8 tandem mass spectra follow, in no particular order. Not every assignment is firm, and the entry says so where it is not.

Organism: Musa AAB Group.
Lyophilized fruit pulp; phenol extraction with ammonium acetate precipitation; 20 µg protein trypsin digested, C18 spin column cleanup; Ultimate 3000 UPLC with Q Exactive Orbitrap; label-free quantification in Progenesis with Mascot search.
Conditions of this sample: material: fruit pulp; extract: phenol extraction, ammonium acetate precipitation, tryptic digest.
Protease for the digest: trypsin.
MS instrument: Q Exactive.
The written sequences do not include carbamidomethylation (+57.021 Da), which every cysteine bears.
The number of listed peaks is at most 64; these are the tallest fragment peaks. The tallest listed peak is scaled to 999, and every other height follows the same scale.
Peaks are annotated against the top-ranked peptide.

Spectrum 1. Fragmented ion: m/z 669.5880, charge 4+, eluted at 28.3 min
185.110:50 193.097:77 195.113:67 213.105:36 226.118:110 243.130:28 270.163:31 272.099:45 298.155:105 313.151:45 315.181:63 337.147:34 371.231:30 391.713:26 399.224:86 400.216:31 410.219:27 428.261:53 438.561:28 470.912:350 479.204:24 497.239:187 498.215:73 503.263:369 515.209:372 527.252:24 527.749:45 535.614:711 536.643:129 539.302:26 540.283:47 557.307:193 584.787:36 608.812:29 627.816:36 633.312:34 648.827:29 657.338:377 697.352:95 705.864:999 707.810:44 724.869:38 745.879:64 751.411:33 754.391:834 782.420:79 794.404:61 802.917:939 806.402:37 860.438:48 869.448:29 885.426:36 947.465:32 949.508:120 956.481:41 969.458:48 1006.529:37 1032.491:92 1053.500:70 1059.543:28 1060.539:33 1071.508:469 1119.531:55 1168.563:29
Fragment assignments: y11(2+) (608.812), y12(2+) +P (657.338), y12(3+) (438.561), y13(2+) +P (705.864), y13(3+) (470.912), y14(2+) +P (754.391), y14(3+) (503.263), y15(2+) +P (802.917), y15(3+) (535.614), y16(2+) +D (860.438), y18(2+) +SS (947.465), b2 +WK (315.181), b3 +I (428.261), b4 +E (557.307), b6 +PQ (782.420), b6(2+) (391.713), b7 +S (869.448), b8 +S (956.481), b9 +D (1071.508), b10 +P (1168.563), b10(2+) (584.787), b11(2+) +P (633.312), y12-NH3(2+) (648.827), y13-NH3(2+) (697.352), y14-NH3(2+) (745.879), y15-NH3(2+) (794.404), b2-NH3 (298.155), b4-H2O (539.302), b4-NH3 (540.283), b9-H2O (1053.500), b9-H2O(2+) (527.252), b9-NH3(2+) (527.749), internal PP (195.113), internal PQ (226.118), internal PQS (313.151), internal KIE (371.231), internal PQSSD (515.209)
Candidate peptides: {"WKIEPQSSDPPPPTNYAGGRPPQR": "90%"}
Matched intensity: 82% | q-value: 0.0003

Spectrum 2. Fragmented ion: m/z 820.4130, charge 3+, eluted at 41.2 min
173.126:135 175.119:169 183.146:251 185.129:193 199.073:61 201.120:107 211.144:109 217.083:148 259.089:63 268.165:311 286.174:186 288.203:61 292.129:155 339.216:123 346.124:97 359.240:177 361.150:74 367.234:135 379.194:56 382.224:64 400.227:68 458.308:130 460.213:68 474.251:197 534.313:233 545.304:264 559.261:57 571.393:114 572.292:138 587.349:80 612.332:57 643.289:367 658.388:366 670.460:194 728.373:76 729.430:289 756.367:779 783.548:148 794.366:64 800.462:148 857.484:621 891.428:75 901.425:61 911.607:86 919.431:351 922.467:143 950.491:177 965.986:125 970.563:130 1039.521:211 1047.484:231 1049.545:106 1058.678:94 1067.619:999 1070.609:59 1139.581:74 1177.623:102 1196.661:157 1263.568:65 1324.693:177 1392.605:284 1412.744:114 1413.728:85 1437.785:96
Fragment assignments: y1 +R (175.119), y2 +L (288.203), y3 +A (359.240), y5 +AD (545.304), y6 +I (658.388), y7 +A (729.430), y8 +A (800.462), y9 +G (857.484), y10 +L (970.563), y11 +P (1067.619), y11(2+) (534.313), y12 +E (1196.661), y14 +SE (1412.744), b6 (643.289), b7 +L (756.367), b8 +Y (919.431), b9 +Q (1047.484), b11 +SE (1263.568), b12 +E (1392.605), b17(2+) (901.425), a7 (728.373), internal AL (185.129), internal DT-H2O (199.073), internal PL (211.144), internal DT (217.083), internal PLG (268.165), internal YQ (292.129), internal SEE (346.124)
Candidate peptides: {"HFDTAALYQSEEPLGAAIADALR": "50%", "HFDTAAIYQSEEPLGAAIADALR": "50%"}
Mass alone cannot separate the I and L versions.
Looks chimeric with: TGKLPDPASTDNAEFQIVLGIIR, charge 3, m/z 819.11; its peaks: y4 (458.308), y5 (571.393), b6 (612.332), y6 (670.460), y7 (783.548), y8 (911.607), y9 (1058.678)

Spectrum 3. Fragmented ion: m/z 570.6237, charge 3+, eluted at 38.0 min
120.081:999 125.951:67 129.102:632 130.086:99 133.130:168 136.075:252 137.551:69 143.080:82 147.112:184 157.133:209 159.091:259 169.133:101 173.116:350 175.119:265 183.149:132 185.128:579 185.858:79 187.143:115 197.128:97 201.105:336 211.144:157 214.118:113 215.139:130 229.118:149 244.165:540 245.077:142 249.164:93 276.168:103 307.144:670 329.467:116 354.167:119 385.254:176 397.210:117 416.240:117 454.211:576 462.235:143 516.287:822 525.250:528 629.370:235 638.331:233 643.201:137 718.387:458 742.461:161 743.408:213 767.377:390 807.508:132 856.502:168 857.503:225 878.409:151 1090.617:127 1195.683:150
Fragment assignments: y1 +K (147.112), y2 +C (307.144), y3 +F (454.211), y4 +A (525.250), y5 +L (638.331), y6 +E (767.377), b2 +FK (276.168), b7 (743.408), y1-H2O (129.102), y1-NH3 (130.086), y7-H2O (878.409), internal AAA (214.118), internal DPIA (397.210), immonium F (120.081)
Candidate peptides: {"FKDPIAAAEELAFCK": "99%"}
Matched intensity: 40% | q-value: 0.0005

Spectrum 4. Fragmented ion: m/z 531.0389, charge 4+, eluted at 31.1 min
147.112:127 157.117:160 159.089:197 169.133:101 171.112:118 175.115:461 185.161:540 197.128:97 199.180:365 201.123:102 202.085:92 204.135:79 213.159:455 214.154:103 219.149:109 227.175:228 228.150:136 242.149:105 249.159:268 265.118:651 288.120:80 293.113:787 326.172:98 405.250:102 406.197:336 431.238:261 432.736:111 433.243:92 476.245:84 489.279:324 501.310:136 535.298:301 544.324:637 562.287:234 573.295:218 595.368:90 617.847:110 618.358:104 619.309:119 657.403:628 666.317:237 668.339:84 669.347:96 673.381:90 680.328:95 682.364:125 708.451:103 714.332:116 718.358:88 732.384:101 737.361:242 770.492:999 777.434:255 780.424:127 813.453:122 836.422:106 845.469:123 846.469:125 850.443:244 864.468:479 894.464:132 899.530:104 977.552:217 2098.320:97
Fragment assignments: y1 +K (147.112), y5 (535.298), y8 +GGK (777.434), y9 +S (864.468), y9(2+) (432.736), y10 +L (977.552), y10(2+) (489.279), y13(2+) +SAV (617.847), y14(2+) +E (682.364), y16(2+) +PV (780.424), b4 (433.243), b5 +E (562.287), a2 (249.159), a4 (405.250), internal ESA (288.120), internal VEP (326.172)
Candidate peptides: {"LYGVEPVESAVLSGGKPGPHK": "90%"}
Matched intensity: 22% | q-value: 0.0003

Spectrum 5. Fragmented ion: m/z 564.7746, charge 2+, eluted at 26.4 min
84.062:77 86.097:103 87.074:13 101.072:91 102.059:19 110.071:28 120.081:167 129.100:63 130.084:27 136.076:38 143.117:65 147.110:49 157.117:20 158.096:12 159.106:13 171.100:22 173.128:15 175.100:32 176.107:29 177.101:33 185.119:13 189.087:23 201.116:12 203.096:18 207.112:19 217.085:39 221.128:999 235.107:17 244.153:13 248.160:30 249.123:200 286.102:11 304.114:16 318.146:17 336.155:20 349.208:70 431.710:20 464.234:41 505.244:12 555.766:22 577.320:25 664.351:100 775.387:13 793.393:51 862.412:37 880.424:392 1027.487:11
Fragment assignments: y1 +K (147.110), y2 +T (248.160), y3 +T (349.208), y4 +D (464.234), y5 +L (577.320), y6 +S (664.351), y7 +E (793.393), y8 +S (880.424), y9 +F (1027.487), b2 +TF (249.123), b3 +S (336.155), y1-NH3 (130.084), y7-H2O (775.387), y8-H2O (862.412), y8-H2O(2+) (431.710), y9-H2O(2+) (505.244), b3-H2O (318.146), a2 (221.128), parent-H2O(2+) (555.766), internal FS-CO (207.112), internal FS (235.107), internal SES-H2O (286.102), internal SES (304.114), immonium L/I (86.097), immonium F (120.081)
Candidate peptides: {"TFSESLDTTK": "99%"}
Matched intensity: 78% | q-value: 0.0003

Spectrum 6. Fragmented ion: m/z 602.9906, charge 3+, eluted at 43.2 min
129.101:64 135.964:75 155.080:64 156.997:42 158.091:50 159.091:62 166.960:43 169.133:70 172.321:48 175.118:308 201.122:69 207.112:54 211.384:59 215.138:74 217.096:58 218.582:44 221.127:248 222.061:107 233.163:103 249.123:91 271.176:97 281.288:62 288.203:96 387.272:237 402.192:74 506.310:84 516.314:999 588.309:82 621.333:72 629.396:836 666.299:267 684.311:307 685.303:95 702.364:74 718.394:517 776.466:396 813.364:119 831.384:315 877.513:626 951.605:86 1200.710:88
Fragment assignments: y1 +R (175.118), y2 +L (288.203), y3 +V (387.272), y4 +E (516.314), y5 +I (629.396), y6 +F (776.466), y7 +T (877.513), b6 (684.311), b7 +F (831.384), y1-NH3 (158.091), y2-NH3 (271.176), b6-H2O (666.299), b7-H2O (813.364), internal VT (201.122), internal TF-CO (221.127), internal TF (249.123)
Candidate peptides: {"EGVHNFFVTFIEVLR": "99%"}
Matched intensity: 70% | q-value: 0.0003

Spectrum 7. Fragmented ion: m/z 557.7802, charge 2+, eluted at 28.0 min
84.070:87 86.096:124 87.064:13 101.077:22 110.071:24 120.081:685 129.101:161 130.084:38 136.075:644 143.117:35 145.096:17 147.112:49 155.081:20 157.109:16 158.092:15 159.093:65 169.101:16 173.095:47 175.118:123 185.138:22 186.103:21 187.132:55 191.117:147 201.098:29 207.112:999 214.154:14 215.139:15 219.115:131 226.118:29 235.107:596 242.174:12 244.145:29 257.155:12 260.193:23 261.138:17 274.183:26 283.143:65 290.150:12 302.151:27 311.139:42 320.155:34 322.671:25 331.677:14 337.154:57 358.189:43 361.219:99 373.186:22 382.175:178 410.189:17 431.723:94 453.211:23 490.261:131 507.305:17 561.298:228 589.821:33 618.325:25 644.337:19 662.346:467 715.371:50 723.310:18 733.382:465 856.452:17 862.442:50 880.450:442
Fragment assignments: y1 +R (175.118), y3 +SV (361.219), y4 +E (490.261), y5 +A (561.298), y6 +T (662.346), y6(2+) (331.677), y7 +A (733.382), y8 +F (880.450), b2 +AY (235.107), b3 +F (382.175), b4 +A (453.211), y1-H2O (157.109), y1-NH3 (158.092), y6-H2O (644.337), y6-H2O(2+) (322.671), y7-H2O (715.371), y7-H2O(2+) (358.189), y8-H2O (862.442), y8-H2O(2+) (431.723), a2 (207.112), internal YF-CO (283.143), internal YF (311.139), immonium F (120.081), immonium Y (136.075)
Candidate peptides: {"AYFATAESVR": "99%"}
Matched intensity: 78% | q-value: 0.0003

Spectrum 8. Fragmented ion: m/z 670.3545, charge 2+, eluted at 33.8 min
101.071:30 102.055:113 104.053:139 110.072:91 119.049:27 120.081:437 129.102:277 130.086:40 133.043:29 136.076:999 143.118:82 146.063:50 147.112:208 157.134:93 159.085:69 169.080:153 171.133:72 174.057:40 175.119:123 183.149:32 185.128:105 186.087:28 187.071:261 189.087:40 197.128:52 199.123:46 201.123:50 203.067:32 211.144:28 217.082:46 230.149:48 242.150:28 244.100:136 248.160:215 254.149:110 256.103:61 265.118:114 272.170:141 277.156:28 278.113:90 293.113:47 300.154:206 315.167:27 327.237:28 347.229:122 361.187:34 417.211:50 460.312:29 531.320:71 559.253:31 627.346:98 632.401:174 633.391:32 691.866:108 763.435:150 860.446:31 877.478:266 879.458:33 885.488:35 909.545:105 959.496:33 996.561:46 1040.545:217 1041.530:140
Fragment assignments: y1 +K (147.112), y2 +T (248.160), y3 +V (347.229), y4 +I (460.312), y6 +TA (632.401), y7 +M (763.435), y8 +N (877.478), y9 +Y (1040.545), b2 +EG (187.071), b3 +I (300.154), y1-H2O (129.102), y1-NH3 (130.086), y2-H2O (230.149), y8-NH3 (860.446), b5-H2O (559.253), a1 (102.055), internal AI-CO (157.134), internal AI (185.128), internal VT (201.123), internal IY (277.156), internal YN (278.113), immonium M (104.053), immonium Y (136.076)
Candidate peptides: {"EGIYNMTAIVTK": "90%"}
Matched intensity: 57% | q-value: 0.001